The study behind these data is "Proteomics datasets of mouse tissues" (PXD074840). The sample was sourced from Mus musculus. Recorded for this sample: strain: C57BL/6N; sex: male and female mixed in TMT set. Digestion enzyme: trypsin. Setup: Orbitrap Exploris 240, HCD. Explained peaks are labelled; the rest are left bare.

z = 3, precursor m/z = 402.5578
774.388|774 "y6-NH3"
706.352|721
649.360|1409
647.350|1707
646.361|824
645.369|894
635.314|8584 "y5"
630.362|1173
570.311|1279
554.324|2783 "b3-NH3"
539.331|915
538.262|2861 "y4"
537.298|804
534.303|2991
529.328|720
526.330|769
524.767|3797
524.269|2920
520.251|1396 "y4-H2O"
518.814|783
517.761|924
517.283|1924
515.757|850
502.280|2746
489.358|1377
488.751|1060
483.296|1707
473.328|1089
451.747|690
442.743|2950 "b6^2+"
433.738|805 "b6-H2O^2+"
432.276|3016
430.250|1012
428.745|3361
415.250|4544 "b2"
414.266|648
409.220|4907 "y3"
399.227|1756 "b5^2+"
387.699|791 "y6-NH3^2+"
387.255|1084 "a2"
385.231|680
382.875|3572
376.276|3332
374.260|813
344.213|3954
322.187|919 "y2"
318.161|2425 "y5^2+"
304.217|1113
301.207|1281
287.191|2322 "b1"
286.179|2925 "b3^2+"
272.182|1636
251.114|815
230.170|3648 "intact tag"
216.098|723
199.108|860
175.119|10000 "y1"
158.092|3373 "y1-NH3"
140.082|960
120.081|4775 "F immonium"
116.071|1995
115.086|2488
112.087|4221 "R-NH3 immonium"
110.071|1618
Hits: {"(+229.16)-GQRPESFR": 0.99}
PTMs: a TMT 6/10/11-plex tag on the N-terminus | Chemical formula: C49[13C]4H85N16[15N]O15 | Precursor mass error: +0.0 ppm | Intensity explained: 50% | Protein's organism: Mus musculus | Observed mass: 1204.652 Da | Residues the ladder does not order: none